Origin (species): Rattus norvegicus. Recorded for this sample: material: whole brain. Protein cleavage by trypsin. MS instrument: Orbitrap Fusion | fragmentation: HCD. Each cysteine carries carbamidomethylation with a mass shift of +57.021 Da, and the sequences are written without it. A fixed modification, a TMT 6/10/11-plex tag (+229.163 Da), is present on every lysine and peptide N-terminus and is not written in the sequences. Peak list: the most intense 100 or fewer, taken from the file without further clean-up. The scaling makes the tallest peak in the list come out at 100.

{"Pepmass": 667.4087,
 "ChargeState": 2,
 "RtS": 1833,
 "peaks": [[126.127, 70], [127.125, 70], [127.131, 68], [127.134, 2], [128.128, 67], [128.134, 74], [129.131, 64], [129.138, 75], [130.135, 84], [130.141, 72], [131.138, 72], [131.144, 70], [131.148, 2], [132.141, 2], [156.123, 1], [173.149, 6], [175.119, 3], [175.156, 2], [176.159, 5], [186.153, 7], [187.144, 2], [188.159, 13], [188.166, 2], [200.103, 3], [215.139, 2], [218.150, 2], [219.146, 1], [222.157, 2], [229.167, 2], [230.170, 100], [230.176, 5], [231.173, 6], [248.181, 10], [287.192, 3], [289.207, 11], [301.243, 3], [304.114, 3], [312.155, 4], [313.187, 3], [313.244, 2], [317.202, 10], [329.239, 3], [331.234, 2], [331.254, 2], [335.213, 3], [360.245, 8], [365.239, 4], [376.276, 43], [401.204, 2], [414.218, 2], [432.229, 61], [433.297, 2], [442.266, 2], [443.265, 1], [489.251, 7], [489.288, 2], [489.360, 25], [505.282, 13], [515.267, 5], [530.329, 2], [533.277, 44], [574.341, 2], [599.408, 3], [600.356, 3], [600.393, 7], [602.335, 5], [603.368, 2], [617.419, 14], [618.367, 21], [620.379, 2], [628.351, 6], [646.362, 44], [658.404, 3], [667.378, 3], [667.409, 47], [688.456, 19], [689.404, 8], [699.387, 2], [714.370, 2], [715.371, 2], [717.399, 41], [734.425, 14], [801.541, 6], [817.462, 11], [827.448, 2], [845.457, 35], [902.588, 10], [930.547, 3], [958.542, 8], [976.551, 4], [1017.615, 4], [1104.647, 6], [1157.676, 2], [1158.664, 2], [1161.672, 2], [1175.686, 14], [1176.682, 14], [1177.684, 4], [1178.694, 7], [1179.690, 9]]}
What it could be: {"SDTLAQLK": "99%"}
Mods: only the fixed ones
Explained intensity: 87%
Bonds covered: 7 of 7
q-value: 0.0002
Protein match: Queuine tRNA-ribosyltransferase accessory subunit 2 (Qtrt2, A0A1W2Q6P4)
Position in protein: 414-421
Protein's organism: Rattus norvegicus
Measured neutral mass: 1332.803 Da
Order not fixed by the main ion series: none
Explained peaks:
126.127 → reporter
127.125 → reporter
127.131 → reporter
127.134 → reporter
128.128 → reporter
128.134 → reporter
129.131 → reporter
129.138 → reporter
130.135 → reporter
130.141 → reporter
131.138 → reporter
131.144 → reporter
131.148 → reporter
132.141 → reporter M+1
187.144 → internal TL-CO
200.103 → internal AQ
215.139 → internal TL
230.170 → cleaved tag
231.173 → cleaved tag M+1
289.207 → a1
313.187 → internal LAQ
317.202 → b1
376.276 → y1
401.204 → internal DTLA
414.218 → b2-H2O
432.229 → b2
489.360 → y2
505.282 → a3
515.267 → b3-H2O
533.277 → b3
599.408 → y3-H2O
600.393 → y3-NH3
617.419 → y3
618.367 → a4
628.351 → b4-H2O
646.362 → b4
658.404 → precursor-H2O^2+
667.409 → precursor^2+
688.456 → y4
689.404 → a5
699.387 → b5-H2O
717.399 → b5
801.541 → y5
817.462 → a6
827.448 → b6-H2O
845.457 → b6
902.588 → y6
930.547 → a7
958.542 → b7
1017.615 → y7